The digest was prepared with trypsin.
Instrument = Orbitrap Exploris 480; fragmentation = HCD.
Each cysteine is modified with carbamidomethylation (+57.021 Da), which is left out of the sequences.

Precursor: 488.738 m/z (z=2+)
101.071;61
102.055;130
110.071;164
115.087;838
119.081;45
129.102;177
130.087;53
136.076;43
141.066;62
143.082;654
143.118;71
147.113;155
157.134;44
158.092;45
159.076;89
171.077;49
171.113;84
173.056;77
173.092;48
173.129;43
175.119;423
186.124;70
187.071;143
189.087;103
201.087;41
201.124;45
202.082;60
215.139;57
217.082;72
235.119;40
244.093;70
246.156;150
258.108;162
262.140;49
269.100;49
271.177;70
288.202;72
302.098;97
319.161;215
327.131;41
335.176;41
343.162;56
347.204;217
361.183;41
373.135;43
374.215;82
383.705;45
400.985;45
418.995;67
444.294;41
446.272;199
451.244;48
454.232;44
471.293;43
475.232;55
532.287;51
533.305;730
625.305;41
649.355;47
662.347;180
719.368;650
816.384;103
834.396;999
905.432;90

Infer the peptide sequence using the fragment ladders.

For the precursor at m/z 488.738 in charge state 2+, the neutral mass is 975.461 Da.

y ions, from the C-terminus, starting at water plus a proton (19.018):
y1 175.119: +156.101 = R
y2 246.156: +71.037 = A
y3 347.204: +101.048 = T
y4 446.272: +99.068 = V
y5 533.305: +87.033 = S
y6 662.347: +129.042 = E
y7 719.368: +57.021 = G
y8 834.396: +115.028 = D
y9 905.432: +71.036 = A
MH+ minus the last y ion: 71.04 = A

b ions: N-terminus first, starting mass one proton (1.007):
b2 143.082: +142.075 = maybe A + A
b3 258.108: +115.026 = D

The peptide assignment is AADGESVTAR, for which the calculated mass is 975.462 Da.

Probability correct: 0.99
Fragment ions:
y1 175.119
y2 246.156
y3 347.204
y4 446.272
y5 533.305
y6 662.347
y7 719.368
y8 834.396
y9 905.432
b2 143.082
b3 258.108
y1-17 158.092
y8-18 816.384
a2 115.087
AD-28 internal 159.076
DG internal 173.056
TA internal 173.092
VT-28 internal 173.129
AD internal 187.071
ES-28 internal 189.087
VT internal 201.124
ES internal 217.082
ADG internal 244.093
DGE internal 302.098
ADGE internal 373.135
E immonium 102.055